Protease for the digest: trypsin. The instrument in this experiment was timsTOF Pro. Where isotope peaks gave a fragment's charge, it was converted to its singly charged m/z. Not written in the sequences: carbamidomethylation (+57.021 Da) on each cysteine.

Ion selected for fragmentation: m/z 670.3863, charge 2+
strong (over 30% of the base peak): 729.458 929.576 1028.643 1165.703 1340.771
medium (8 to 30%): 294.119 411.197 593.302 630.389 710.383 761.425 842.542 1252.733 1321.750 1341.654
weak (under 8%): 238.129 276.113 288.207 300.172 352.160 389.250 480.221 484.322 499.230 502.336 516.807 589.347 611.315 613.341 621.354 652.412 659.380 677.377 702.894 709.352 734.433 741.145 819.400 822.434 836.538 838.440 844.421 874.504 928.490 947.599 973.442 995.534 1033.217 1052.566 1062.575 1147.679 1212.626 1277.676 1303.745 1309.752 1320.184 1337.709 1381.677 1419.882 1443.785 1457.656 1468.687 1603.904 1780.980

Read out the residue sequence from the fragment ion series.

Converting the precursor at m/z 670.3863 (2+) to neutral mass gives 1338.758 Da.

Beginning at water plus a proton (19.018), read the y ions from the C-terminus:
y2 288.207: +269.189 = a mass that would fit L/I + R
y3 389.250: +101.043 = T
y4 502.336: +113.086 = L/I
y5 630.389: +128.053 = Q
y6 729.458: +99.069 = V
y7 842.542: +113.084 = L/I
y8 929.576: +87.034 = S
y9 1028.643: +99.067 = V
y10 1165.703: +137.060 = H
y11 1252.733: +87.030 = S
MH+ exceeds the last y ion by 87.03, corresponding to S

b series, reading in from the N-terminus, initial value a proton (1.007):
b(n) 411.197: +410.190 = a gap, left open
b(n) 611.315: +200.118 = a mass that would fit L/I + S, or T + V
b(n) 710.383: +99.068 = V
b(n) 838.440: +128.057 = Q
b(n) 1052.566: +214.126 = a mass that would fit L/I + T
Delta mass, final b ion to full peptide (MH+ minus water): 269.19 = a mass that would fit L/I + R

That gives SSHVSLVQLT{269.189}; these steps do not settle the rest. Any L could be I.

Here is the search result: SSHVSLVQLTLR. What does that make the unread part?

269.189 Da is LR, whose residues add up to 269.185.
Calculated mass 1338.762 Da; observed 1338.758 Da.

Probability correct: 99%
Peak assignments: {"288.207": "y2", "294.119": "b3-H2O", "389.250": "y3", "411.197": "b4", "480.221": "b5-H2O", "484.322": "y4-H2O", "502.336": "y4", "593.302": "b6-H2O", "611.315": "b6", "630.389": "y5", "710.383": "b7", "729.458": "y6", "838.440": "b8", "842.542": "y7", "929.576": "y8", "1028.643": "y9", "1052.566": "b10", "1147.679": "y10-H2O", "1165.703": "y10", "1252.733": "y11"}